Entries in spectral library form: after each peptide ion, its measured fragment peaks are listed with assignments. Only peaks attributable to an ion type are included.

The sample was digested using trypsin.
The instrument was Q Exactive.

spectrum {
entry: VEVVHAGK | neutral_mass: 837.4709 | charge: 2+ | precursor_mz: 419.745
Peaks
201.124  100 <a2>
110.072  86 <immonium H>
229.119  68 <b2>
412.232  68 <y4>
209.104  58 <int HA>
336.203  45 <int VVH>
275.172  39 <y3>
610.369  37 <y6>
739.406  30 <y7>
511.301  28 <y5>
102.056  27 <immonium E>
129.103  26 <y1-H2O>
237.135  24 <int VH>
308.173  16 <int VHA>
465.246  16 <int EVVH>
407.239  12 <int VVHA>
181.109  11 <int HA-CO>
147.113  11 <y1>
394.220  11 <y4-H2O>
204.135  11 <y2>
721.395  9 <y7-H2O>
130.086  8 <y1-NH3>
328.188  4 <b3>
209.140  3 <int VH-CO>
206.619  2 <y4++>
186.124  2 <y2-H2O>
}
How sure: 0.99

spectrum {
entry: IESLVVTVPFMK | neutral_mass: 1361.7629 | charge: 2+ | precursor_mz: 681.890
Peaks
522.276  100 <y4>
215.139  34 <a2>
243.134  34 <b2>
312.156  28 <b3-H2O>
245.129  26 <int PF>
330.166  22 <b3>
278.154  18 <y2>
821.458  18 <y7>
201.124  17 <int SL>
173.129  16 <int SL-CO>
722.388  14 <y6>
300.192  14 <int SLV>
120.081  14 <immonium F>
282.181  11 <int SLV-H2O>
376.168  9 <int PFM>
217.133  9 <int PF-CO>
920.521  9 <y8>
621.342  8 <y5>
129.103  7 <y1-H2O>
147.113  7 <y1>
102.055  6 <immonium E>
213.160  5 <int LV>
199.072  5 <int ES-H2O>
171.149  4 <int VV-CO>
397.245  4 <int VTVP>
429.236  4 <int ESLV>
199.144  4 <int VV>
217.082  3 <int ES>
130.086  3 <y1-NH3>
197.129  3 <int VP>
399.261  3 <int SLVV>
185.165  3 <int LV-CO>
260.143  2 <y2-H2O>
183.113  2 <int SL-H2O>
104.053  1 <immonium M>
504.264  1 <y4-H2O>
344.197  1 <int VPF>
169.134  1 <int VP-CO>
}
How sure: 0.99